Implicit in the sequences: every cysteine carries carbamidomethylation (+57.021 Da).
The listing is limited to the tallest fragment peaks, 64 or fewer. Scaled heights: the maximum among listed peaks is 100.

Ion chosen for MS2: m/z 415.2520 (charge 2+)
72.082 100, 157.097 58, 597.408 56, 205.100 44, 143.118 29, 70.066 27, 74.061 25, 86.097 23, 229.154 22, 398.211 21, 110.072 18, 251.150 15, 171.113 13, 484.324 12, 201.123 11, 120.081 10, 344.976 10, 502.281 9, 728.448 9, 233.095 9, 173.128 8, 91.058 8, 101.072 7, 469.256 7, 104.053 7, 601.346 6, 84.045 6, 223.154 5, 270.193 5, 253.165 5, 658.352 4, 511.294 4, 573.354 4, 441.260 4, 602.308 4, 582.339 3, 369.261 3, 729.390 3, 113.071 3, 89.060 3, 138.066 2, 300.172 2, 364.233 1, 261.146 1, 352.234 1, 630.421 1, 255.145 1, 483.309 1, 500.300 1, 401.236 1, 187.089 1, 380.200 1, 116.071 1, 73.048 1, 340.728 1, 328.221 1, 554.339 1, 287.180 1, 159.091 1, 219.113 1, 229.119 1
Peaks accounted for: y2 (229.154); y3 (328.221); y4 (484.324); y5 (597.408); y6 (728.448); b2 (233.095); b4 (502.281); b5 (601.346); a1 (74.061); a2 (205.100); a5 (573.354); int. IR (270.193); int. IRV (369.261); int. MIR (401.236); int. MIRV (500.300); immonium P (70.066); immonium V (72.082); immonium L/I (86.097); immonium M (104.053)
Peptide candidates:
* TMIRVPL: very likely, 95%
Theoretical neutral mass: 828.4891 Da
Share of listed intensity explained: 56%
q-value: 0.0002
Protein match: Small ribosomal subunit protein uS5 (rpsE, B8H4F1)
Residues: 90-96
Species: Caulobacter vibrioides
Termini: one end was not made by the enzyme

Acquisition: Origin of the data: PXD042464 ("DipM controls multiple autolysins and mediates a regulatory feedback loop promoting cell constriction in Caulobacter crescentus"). Organism: Caulobacter vibrioides. Experimental condition: strain: NA1000 derivative; material: cells; extract: anti-FLAG co-immunoprecipitation after formaldehyde crosslinking. The digest was prepared with trypsin. Data were collected with HCD fragmentation on Q Exactive Plus.